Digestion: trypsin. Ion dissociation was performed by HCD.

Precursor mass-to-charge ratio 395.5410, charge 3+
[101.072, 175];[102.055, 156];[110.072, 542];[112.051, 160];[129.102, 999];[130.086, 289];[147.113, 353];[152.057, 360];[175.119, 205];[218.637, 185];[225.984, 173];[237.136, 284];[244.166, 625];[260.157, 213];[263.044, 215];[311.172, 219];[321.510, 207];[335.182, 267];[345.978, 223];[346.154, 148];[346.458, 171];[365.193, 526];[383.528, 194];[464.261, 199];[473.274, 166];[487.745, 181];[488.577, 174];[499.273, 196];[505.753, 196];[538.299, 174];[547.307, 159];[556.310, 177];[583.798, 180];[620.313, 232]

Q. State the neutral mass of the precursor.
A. (m/z − 1.00728) × 3 = 1183.601 Da.

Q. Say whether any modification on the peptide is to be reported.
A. Yes. Modification entry: oxidation on M6.

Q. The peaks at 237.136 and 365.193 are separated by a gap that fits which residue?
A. Gap: 128.057 | Match: glutamine (Q) | Residue mass: 128.059

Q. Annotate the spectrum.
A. 147.113 y1 +K, 244.166 y2 +P, 473.274 y4 +TQ, 620.313 y5 +M(ox), 237.136 b2 +VH, 365.193 b3 +Q, 464.261 b4 +V, 129.102 y1-H2O, 130.086 y1-NH3, 556.310 y5-CH4SO, 547.307 b5-H2O, 101.072 Imm-Q, 110.072 Imm-H

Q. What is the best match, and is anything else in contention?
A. VHQVTM(ox)TQPK (confidence 99%)